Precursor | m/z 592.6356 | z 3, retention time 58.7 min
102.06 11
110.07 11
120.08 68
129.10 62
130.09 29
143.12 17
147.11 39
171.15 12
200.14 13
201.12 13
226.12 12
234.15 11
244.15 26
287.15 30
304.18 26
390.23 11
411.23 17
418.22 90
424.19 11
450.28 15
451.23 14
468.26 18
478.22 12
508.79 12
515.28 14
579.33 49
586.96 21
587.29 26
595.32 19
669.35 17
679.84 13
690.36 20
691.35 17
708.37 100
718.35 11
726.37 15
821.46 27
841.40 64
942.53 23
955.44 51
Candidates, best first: {"FRNPPGGDNLEERFK": "firm, 99%"}
Mods: none
Mass error: +5.6 ppm
Intensity explained: 82%
From protein: Cell cycle control protein 50A (TMEM30A, Q9NV96)
Taxon: Homo sapiens
Residues whose order the peaks leave open: F1-R2, P5-G6, R13-F14
Assignments:
| m/z | ion |
|---|---|
| 102.06 | E immonium |
| 120.08 | F immonium |
| 129.10 | y1-H2O |
| 130.09 | y1-NH3 |
| 147.11 | y1 |
| 287.15 | b2-NH3 |
| 304.18 | b2 |
| 390.23 | a3 |
| 411.23 | y6 2+ |
| 418.22 | b3 |
| 424.19 | internal-PPGGD |
| 450.28 | y3 |
| 468.26 | y7 2+ |
| 478.22 | b9 2+ |
| 515.28 | b4 |
| 579.33 | y4 |
| 586.96 | precursor-NH3 3+ |
| 587.29 | precursor-NH3 3+ 13C |
| 669.35 | b6 |
| 679.84 | y12 2+ |
| 690.36 | y5-H2O |
| 691.35 | y5-NH3 |
| 708.37 | y5 |
| 726.37 | b7 |
| 821.46 | y6 |
| 841.40 | b8 |
| 955.44 | b9 |

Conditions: Sampled organism(s): Homo sapiens. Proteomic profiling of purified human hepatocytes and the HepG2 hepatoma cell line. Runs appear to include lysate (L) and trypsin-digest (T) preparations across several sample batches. Sample conditions: method: Q Exactive, LC-MS/MS. Digestion enzyme: trypsin. Spectra were acquired by HCD fragmentation.